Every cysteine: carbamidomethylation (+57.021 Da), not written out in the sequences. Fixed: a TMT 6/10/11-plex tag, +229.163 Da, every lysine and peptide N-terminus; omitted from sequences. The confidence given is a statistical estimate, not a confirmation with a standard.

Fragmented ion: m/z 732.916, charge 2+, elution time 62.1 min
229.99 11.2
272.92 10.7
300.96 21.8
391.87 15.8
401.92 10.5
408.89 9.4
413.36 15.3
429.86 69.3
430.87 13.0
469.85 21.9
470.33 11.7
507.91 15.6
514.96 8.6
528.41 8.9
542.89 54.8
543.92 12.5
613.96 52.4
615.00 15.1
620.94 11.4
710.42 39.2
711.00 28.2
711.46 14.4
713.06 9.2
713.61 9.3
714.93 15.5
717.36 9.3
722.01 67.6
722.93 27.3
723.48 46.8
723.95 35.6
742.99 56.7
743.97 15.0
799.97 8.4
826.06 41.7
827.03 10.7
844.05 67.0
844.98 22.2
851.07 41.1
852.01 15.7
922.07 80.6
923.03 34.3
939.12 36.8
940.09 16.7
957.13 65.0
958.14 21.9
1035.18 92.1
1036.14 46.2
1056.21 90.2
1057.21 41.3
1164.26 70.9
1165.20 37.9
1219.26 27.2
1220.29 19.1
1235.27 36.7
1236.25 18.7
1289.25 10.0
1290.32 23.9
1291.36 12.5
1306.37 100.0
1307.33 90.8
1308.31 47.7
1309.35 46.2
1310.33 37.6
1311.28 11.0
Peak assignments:
- y_3 +YAR, 408.89
- y_4 +V, 507.91
- y_5 +I, 620.94
- y_6 +T, 722.01
- y_7 +E, 851.07
- y_8 +A, 922.07
- y_9 +L, 1035.18
- y_10 +E, 1164.26
- b_1 +A, 300.96
- b_2 +E, 429.86
- b_3 +L, 542.89
- b_4 +A, 613.96
- b_5 +E, 742.99
- b_6 +T, 844.05
- b_7 +I, 957.13
- b_8 +V, 1056.21
- b_9 +Y, 1219.26
- b_10 +A, 1290.32
- y_3-NH3, 391.87
- b_6-H2O, 826.06
- b_7-H2O, 939.12
- a_1, 272.92
- a_2, 401.92
- a_3, 514.96
- precursor-H2O++, 723.48
- b_2 isotope, 430.87
- b_3 isotope, 543.92
- b_4 isotope, 615.00
- y_6 isotope, 722.93
- b_5 isotope, 743.97
- b_6-H2O isotope, 827.03
- b_6 isotope, 844.98
- y_7 isotope, 852.01
- y_8 isotope, 923.03
- b_7-H2O isotope, 940.09
- b_7 isotope, 958.14
- y_9 isotope, 1036.14
- b_8 isotope, 1057.21
- y_10 isotope, 1165.20
- b_9 isotope, 1220.29
- b_10 isotope, 1291.36
Candidate: AELAETIVYAR
Estimated confidence: very high
Formula: C63[13C]4H110N15[15N]O20; Monoisotopic mass: 1463.8187 Da; Explained intensity: 69%; Cleavages seen: 10 of 10; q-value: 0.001; Source protein: Coiled-coil domain-containing protein 3 (CCDC3, Q9BQI4); Position in protein: 37-47; Observed mass: 1463.817 Da

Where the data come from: Species: Homo sapiens. Experimental condition: material: lens capsule; fraction: 23% acetonitrile elution step. The protein sample was treated with trypsin for digestion. Fragmentation by CID; spectra measured on Orbitrap Fusion. Fragment m/z values are accurate only to about 0.5.